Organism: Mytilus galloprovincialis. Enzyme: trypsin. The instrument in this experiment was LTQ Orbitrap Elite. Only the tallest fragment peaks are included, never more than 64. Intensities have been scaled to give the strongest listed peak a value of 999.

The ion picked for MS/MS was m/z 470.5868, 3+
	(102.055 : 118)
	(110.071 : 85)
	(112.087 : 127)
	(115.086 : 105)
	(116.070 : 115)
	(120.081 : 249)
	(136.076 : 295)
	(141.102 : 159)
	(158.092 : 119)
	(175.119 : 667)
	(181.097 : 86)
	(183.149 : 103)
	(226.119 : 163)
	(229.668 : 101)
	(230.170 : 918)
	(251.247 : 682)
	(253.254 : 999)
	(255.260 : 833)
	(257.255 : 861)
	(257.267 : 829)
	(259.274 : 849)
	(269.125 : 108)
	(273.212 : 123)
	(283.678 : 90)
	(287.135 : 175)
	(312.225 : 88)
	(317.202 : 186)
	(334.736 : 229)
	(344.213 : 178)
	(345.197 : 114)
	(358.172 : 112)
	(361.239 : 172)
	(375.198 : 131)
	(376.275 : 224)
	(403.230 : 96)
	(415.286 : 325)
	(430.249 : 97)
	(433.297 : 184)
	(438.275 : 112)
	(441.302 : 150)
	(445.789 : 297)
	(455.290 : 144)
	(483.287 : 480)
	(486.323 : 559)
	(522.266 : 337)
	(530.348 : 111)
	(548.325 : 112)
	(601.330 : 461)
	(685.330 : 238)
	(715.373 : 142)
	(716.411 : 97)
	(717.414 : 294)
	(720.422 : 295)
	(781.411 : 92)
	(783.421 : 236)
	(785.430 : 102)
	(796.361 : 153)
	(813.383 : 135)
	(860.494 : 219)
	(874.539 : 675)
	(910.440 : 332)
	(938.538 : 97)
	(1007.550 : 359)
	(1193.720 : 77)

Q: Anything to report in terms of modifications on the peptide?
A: Yes. What should be reported: a TMT 6/10/11-plex tag on the N-terminus.

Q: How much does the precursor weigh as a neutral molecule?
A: 1408.739 Da, from (m/z − 1.00728) × 3.

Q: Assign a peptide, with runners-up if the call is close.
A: {"[TMT6plex]-NRPQYFAER": "very high"}

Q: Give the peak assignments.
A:
175.119	y1
375.198	y3
522.266	y4
685.330	y5
813.383	y6
910.440	y7
344.213	b1
158.092	y1-NH3
287.135	y2-NH3
358.172	y3-NH3
796.361	y6-NH3
483.287	b2-NH3
102.055	imm E
112.087	imm R-NH3
120.081	imm F
136.076	imm Y
230.170	intact tag

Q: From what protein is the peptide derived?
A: Annexin (MGAL_10B036315, A0A8B6HKX6), residues 161 to 169.

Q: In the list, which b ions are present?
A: b1.

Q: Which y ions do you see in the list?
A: y1, y3, y4, y5, y6 and y7.

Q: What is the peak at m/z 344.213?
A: The ion at m/z 344.213 is b1, corresponding to the first residue (N), charge 1+.